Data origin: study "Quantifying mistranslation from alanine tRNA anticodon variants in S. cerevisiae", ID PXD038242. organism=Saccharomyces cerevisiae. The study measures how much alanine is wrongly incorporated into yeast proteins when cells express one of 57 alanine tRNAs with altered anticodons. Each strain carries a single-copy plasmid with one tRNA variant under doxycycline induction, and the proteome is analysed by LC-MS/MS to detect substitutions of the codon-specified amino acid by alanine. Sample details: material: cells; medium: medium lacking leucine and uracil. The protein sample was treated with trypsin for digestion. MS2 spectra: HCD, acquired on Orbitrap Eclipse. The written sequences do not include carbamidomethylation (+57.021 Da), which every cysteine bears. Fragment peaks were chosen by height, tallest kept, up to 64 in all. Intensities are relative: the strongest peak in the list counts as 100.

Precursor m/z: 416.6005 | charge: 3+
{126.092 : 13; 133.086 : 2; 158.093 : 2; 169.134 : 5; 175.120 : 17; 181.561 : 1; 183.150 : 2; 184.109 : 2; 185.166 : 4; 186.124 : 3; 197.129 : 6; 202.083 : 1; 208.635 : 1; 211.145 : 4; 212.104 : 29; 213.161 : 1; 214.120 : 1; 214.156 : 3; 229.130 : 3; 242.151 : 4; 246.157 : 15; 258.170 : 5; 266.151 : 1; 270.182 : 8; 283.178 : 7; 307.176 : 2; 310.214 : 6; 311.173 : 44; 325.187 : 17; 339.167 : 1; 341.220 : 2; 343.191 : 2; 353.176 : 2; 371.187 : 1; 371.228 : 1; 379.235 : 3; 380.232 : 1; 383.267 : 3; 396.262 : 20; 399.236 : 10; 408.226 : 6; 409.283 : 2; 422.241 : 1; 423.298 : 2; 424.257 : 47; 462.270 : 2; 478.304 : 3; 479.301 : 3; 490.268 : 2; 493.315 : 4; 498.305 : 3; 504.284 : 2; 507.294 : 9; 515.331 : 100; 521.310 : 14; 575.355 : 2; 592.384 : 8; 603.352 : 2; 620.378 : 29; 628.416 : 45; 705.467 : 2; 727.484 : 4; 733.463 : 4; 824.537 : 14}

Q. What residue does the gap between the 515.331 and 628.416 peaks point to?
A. The separation is 113.085, consistent with leucine or isoleucine (L/I) at residue mass 113.084.

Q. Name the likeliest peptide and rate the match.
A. IPNVPVIVK[Acetyl]AR, 0.99

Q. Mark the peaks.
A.
mz,ion
175.120,y1
246.157,y2
208.635,y3++
515.331,y4
258.170,y4++
628.416,y5
727.484,y6
824.537,y7
211.145,b2
325.187,b3
424.257,b4
521.310,b5
620.378,b6
733.463,b7
158.093,y1-NH3
229.130,y2-NH3
399.236,y3-NH3
498.305,y4-NH3
307.176,b3-H2O
504.284,b5-NH3
603.352,b6-NH3
183.150,a2
396.262,a4
493.315,a5
592.384,a6
705.467,a7
169.134,int. VP-CO
184.109,int. PN-CO
185.166,int. VI-CO
186.124,int. NV-CO
197.129,int. VP
212.104,int. PN
213.161,int. VI
214.120,int. NV
214.156,int. K[Acetyl]A-CO
242.151,int. K[Acetyl]A
270.182,int. VK[Acetyl]
310.214,int. PVI
311.173,int. PNV
341.220,int. VK[Acetyl]A
383.267,int. IVK[Acetyl]
408.226,int. PNVP
409.283,int. VPVI
507.294,int. PNVPV
126.092,immonium K(ac)-NH3

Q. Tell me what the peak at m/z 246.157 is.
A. The peak at m/z 246.157 is the ion y2, which here means the last 2 residues (AR), charge 1+.

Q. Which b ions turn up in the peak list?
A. b2, b3, b4, b5, b6 and b7.

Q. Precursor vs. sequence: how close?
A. The deviation from the calculated m/z of 416.5993 is +2.8 ppm.

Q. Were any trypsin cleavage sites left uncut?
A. None.